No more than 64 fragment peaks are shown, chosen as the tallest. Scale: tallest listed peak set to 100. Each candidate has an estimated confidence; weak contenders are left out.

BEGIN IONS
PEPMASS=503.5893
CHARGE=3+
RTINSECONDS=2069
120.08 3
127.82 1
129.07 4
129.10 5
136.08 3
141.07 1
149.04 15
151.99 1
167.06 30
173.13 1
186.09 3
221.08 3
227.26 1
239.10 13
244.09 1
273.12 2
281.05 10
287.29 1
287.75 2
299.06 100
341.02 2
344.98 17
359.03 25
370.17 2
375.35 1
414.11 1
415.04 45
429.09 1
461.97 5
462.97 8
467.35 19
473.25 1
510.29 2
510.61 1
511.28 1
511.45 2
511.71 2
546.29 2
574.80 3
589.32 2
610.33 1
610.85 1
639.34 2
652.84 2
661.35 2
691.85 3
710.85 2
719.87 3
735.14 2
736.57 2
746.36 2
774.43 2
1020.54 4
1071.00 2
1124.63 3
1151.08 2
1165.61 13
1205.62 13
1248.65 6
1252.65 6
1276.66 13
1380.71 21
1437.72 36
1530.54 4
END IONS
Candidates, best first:
1. AGGASPKLRWDHVD | confident
Mods: none; Precursor mass error: -4.7 ppm; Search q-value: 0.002; Protein: Uncharacterized protein C6orf47 (C6orf47, O95873); Organism: Homo sapiens; Precursor neutral mass: 1507.746 Da; Residues the ladder does not order: P6-D11, V13-D14
Fragment matches: {"1437.72": "y13", "1380.71": "y12", "1165.61": "y9", "1276.66": "b12", "1248.65": "a12", "1252.65": "y10", "129.07": "b2", "186.09": "b3", "710.85": "y13-NH3²⁺", "370.17": "y3", "273.12": "int. GGAS"}

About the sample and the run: Organism(s): Homo sapiens. Sample details: strain: SU-DIPG35; material: cultured cells; health: diffuse intrinsic pontine glioma; medium: tumor stem medium; extract: HLA-A2 peptide pull-down (BB7.2); method: Q Exactive Plus, nanoLC-MS/MS DDA. Data were acquired on peptides that had not been treated with a protease.